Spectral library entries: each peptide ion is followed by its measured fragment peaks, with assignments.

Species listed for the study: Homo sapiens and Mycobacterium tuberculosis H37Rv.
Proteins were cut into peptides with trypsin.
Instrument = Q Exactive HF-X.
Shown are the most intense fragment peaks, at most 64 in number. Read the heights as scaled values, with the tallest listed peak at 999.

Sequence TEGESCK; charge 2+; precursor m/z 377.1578
100.768 26
101.072 56
102.056 91 E immonium
113.761 25
123.501 20
129.103 174 y1-H2O
129.433 23
130.050 22
130.087 92 y1-NH3
136.076 33
140.071 264
141.066 34
146.060 24
146.309 21
147.113 220 y1
148.581 23
159.077 95 internal EG-CO
163.299 19
167.082 26
168.066 209
173.038 58
175.120 124
185.093 178
187.072 105 internal EG
189.932 29
203.103 895 a2
207.943 33
213.088 52 b2-H2O
218.151 50
229.101 22
231.099 209 b2
232.112 56 y2-H2O
233.094 24 y2-NH3
250.122 251 y2
254.104 21
270.109 27 b3-H2O
274.104 36 internal GES
282.934 62
283.919 161
298.104 38 internal EGE-H2O
301.929 25
303.434 55
316.115 20 internal EGE
319.145 25 y3-H2O
337.155 346 y3
337.627 110
338.095 21
359.105 48
359.657 26
360.170 44
448.187 33 y4-H2O
458.227 39
466.198 55 y4
505.208 63 y5-H2O
523.220 999 y5
634.252 171 y6-H2O
648.299 28
652.263 344 y6
680.828 25
Certainty: 99%

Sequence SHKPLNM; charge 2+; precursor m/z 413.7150
104.053 369 M immonium
110.072 290 H immonium
115.087 135
122.027 193
124.076 114
129.102 310
130.086 135
133.032 117
136.076 63
147.113 239
150.058 362 y1
155.082 63
166.061 80
167.093 59
175.119 133
183.149 73
195.087 80
197.104 160 a2
208.072 200
211.144 65
221.128 122
225.098 999 b2
226.155 70
230.048 96
244.166 91
246.181 119
247.075 170 y2-NH3
249.123 81
264.101 144 y2
266.161 58
268.171 132
270.181 57
273.163 164 b5-H2O^2
302.180 238
313.172 88
316.679 674
323.687 71
325.188 101 internal PLN
325.685 124
330.676 131 b6-NH3^2
339.239 71 internal KPL
339.682 148
348.195 163
353.194 246 b3
358.199 82
358.691 67
366.712 68
367.203 256
370.200 175 y6^2
377.221 145
391.208 55
393.217 75
436.256 54
442.303 59
450.210 85
474.238 81 y4
506.300 204
539.355 58
545.319 65 b5-H2O
563.330 176 b5
584.322 55
602.332 290 y5
603.348 115
678.357 85
Certainty: 98%

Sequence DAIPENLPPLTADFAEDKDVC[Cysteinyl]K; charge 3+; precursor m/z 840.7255
101.071 58
102.055 62 E immonium
104.053 45
110.071 236
120.081 270 F immonium
129.102 602 y1-H2O
130.065 47
130.086 129 y1-NH3
136.076 307
147.113 208 y1
157.133 64
159.076 107 a2
159.091 130
169.133 43
173.128 96
175.119 86
183.149 140
185.092 55
187.071 187 b2
187.144 73
199.108 158
200.139 71
201.123 46
211.144 81
213.087 49
215.139 44
226.119 53
226.155 66
227.102 261
240.134 43
244.093 48
244.165 191
258.145 65
300.155 69 b3
308.197 45 internal LPP
326.170 50
341.145 585 internal PEN
369.125 111 y2
402.245 43
426.234 214
437.201 45
454.229 239 internal IPEN
468.194 56 y3
515.330 45
523.287 59
551.282 101 internal PENLP
595.309 91 internal PPLTAD
711.316 54 y5
715.447 72
741.009 58 y19^3
761.419 56
826.346 45 y6
835.874 96 y14^2
875.393 92 y15-H2O^2
884.399 999 y15^2
1057.484 57
1084.585 54
1111.011 57 y19^2
1173.492 71 y9
1300.603 48
1399.675 46
1460.600 47 y12
1670.740 65 y14
1767.794 130 y15
Certainty: 90%